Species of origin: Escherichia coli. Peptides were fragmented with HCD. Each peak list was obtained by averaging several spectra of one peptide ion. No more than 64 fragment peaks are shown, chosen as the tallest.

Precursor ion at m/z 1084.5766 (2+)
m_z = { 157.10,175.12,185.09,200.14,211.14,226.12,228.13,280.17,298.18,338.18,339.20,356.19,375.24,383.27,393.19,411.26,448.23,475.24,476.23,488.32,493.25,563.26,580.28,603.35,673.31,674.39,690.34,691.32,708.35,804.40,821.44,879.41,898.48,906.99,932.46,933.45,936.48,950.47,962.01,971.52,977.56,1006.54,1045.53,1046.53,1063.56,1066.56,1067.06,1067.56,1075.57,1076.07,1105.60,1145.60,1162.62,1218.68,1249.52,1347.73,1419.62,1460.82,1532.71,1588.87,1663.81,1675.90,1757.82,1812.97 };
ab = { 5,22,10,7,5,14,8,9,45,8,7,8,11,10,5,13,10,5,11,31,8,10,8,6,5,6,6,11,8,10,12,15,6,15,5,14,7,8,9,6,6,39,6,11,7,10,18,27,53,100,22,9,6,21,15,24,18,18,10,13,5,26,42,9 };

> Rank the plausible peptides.
  QVQHSQLELVANFADISLR | near certain, 99%

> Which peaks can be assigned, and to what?
y1 (175.12); y3 (375.24); y4 (488.32); y5 (603.35); y6 (674.39); y9 (1006.54); y10 (1105.60); y11 (1218.68); y13 (1460.82); y14 (1588.87); y15 (1675.90); y16 (1812.97); y16++ (906.99); b2 (228.13); b3 (356.19); b4 (493.25); b5 (580.28); b6 (708.35); b8 (950.47); b9 (1063.56); b10 (1162.62); y16-NH3++ (898.48); y17-H2O++ (962.01); b3-H2O (338.18); b4-H2O (475.24); b4-NH3 (476.23); b5-NH3 (563.26); b6-H2O (690.34); b6-NH3 (691.32); b7-NH3 (804.40); b8-H2O (932.46); b8-NH3 (933.45); b9-H2O (1045.53); b9-NH3 (1046.53); b10-NH3 (1145.60); b15-NH3 (1663.81); a2 (200.14); prec-H2O++ (1075.57); prec-NH3++ (1076.07)

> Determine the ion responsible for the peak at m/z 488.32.
m/z 488.32 represents y4, namely the last 4 residues (ISLR), charge 1+.